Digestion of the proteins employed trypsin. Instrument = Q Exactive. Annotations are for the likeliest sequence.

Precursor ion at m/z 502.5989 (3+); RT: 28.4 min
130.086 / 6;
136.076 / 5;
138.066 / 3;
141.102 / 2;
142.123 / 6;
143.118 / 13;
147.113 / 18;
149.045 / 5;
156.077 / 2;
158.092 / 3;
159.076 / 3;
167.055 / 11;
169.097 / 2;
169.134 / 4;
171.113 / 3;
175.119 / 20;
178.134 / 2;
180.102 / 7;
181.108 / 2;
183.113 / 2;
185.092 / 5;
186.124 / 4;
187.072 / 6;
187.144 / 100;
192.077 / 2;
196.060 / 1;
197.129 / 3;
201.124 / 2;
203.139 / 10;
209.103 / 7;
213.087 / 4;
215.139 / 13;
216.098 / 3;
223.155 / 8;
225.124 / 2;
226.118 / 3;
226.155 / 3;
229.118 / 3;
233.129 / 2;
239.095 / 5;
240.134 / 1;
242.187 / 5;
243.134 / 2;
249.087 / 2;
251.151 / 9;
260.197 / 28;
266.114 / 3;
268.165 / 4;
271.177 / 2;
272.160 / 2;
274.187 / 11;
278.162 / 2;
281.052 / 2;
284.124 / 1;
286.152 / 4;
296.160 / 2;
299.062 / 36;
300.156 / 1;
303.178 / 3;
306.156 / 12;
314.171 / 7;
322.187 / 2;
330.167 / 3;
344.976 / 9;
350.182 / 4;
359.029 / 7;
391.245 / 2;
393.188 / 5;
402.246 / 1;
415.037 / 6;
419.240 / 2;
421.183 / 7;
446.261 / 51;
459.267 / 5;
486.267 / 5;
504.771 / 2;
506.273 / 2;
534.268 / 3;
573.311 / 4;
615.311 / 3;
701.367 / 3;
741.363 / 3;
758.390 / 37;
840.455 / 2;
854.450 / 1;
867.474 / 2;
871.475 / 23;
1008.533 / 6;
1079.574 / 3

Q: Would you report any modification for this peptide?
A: None.

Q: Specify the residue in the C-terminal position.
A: R (arginine).

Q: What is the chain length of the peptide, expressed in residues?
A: Length: 14 residues.

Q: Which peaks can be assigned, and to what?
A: 158.092 [y1-NH3] | 175.119 [y1] | 187.144 [a2] | 197.129 [b2-H2O] | 215.139 [b2] | 284.124 [internal-DPA] | 286.152 [y2-NH3] | 303.178 [y2] | 306.156 [internal-PAH] | 322.187 [internal-AHL] | 330.167 [b3] | 402.246 [y3] | 419.240 [internal-PAHL] | 421.183 [internal-DPAH] | 459.267 [y4] | 504.771 [y9²⁺] | 573.311 [y5] | 701.367 [y6] | 741.363 [y7-NH3] | 758.390 [y7] | 854.450 [y8-NH3] | 871.475 [y8] | 1008.533 [y9] | 1079.574 [y10]

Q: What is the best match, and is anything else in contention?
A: TLDPAHLGQNGVQR (0.99)

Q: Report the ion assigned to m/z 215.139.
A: The peak at m/z 215.139 is b2: the first 2 residues (TL), charge 1+.

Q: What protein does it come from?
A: Complement C3 (C3, F7BTW7), residues 945 to 958.

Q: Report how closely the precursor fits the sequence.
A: Against the calculated m/z of 502.5988, the error is +0.2 ppm.